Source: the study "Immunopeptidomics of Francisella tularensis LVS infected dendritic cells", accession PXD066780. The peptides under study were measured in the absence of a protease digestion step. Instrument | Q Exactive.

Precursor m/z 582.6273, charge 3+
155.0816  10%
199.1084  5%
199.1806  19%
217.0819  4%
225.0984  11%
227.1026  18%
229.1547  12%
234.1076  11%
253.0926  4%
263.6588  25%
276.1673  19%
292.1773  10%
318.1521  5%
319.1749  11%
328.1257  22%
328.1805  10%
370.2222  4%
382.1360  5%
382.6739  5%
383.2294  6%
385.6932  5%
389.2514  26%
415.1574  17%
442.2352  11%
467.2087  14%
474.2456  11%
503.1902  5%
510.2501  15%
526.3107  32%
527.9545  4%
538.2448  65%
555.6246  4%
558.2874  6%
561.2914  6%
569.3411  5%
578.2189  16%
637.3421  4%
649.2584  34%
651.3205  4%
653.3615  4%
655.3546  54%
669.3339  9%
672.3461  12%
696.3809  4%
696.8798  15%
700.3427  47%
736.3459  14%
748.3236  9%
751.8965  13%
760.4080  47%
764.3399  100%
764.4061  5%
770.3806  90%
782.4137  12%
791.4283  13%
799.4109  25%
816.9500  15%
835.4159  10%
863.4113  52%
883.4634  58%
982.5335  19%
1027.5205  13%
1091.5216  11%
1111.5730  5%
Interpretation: RYM[+15.9949]APEVLDEHIRT
Conf.: almost certain, 99%
Modifications: oxidation on M3 | Formula: C75H120N22O24S | Share of listed intensity explained: 70% | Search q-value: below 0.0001 | Neutral mass: 1744.860 Da
Assignments: 276.1673: y2; 389.2514: y3; 526.3107: y4; 263.6588: y4++; 655.3546: y5; 328.1805: y5++; 770.3806: y6; 385.6932: y6++; 883.4634: y7; 442.2352: y7++; 982.5335: y8; 1111.5730: y9; 467.2087: b3; 234.1076: b3++; 538.2448: b4; 318.1521: b5++; 764.3399: b6; 382.6739: b6++; 863.4113: b7; 1091.5216: b9; 637.3421: y5-H2O; 319.1749: y5-H2O++; 474.2456: b4-CH4SO; 700.3427: b6-CH4SO; 799.4109: b7-CH4SO; 1027.5205: b9-CH4SO; 292.1773: a2; 510.2501: a4; 736.3459: a6; 835.4159: a7; 561.2914: prec-CH4SO+++; 199.1084: int. PE-CO; 227.1026: int. PE; 382.1360: int. DEH